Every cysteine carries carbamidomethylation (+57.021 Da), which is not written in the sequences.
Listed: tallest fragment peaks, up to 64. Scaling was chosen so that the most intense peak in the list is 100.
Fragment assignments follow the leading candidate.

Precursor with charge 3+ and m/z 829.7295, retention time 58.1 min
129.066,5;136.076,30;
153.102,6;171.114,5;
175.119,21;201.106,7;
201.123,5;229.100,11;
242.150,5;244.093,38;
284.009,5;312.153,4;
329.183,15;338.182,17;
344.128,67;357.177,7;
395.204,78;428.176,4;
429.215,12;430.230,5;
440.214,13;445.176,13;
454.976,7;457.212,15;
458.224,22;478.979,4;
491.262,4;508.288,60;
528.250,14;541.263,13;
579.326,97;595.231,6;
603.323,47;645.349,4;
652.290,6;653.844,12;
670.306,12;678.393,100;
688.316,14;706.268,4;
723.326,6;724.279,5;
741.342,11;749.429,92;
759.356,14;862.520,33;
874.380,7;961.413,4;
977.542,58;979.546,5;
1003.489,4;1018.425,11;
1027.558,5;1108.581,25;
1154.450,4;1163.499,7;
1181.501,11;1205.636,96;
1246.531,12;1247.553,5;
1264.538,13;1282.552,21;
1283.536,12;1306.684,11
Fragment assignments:
ion	m/z
b2	129.066
imm Y	136.076
internal AV	171.114
y1	175.119
internal PM-CO	201.106
internal PM	229.100
internal AVA	242.150
b3	244.093
a4	329.183
y2	338.182
internal PMD	344.128
b4	357.177
y3	395.204
a5	430.230
b5-H2O	440.214
internal TPMD	445.176
internal PMDL	457.212
b5	458.224
y4-NH3	491.262
y4	508.288
internal PMDLA	528.250
b6-H2O	541.263
y5	579.326
y11^2	603.323
y12^2	653.844
b7-H2O	670.306
y6	678.393
b7	688.316
b8-H2O	741.342
y7	749.429
b8	759.356
y8	862.520
b9	874.380
b10	961.413
y9	977.542
b11	1018.425
y10	1108.581
b12	1181.501
y11	1205.636
b13-H2O	1264.538
b13	1282.552
y12	1306.684
Sequence: GADLTTEADSGYTPMDLAVALGYR
Conf.: confident, 99%
Modified residues: none
Precursor error: +1.3 ppm
Backbone bonds with an ion: 21 of 23
From protein: DNA-binding protein RFXANK (RFXANK, O14593)
Position in protein: 213-236
Measured neutral mass: 2486.167 Da
Stretches of unproven order: G1-A2, T6-E7

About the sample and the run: Species: Homo sapiens. Digested with trypsin. Fragmented using HCD.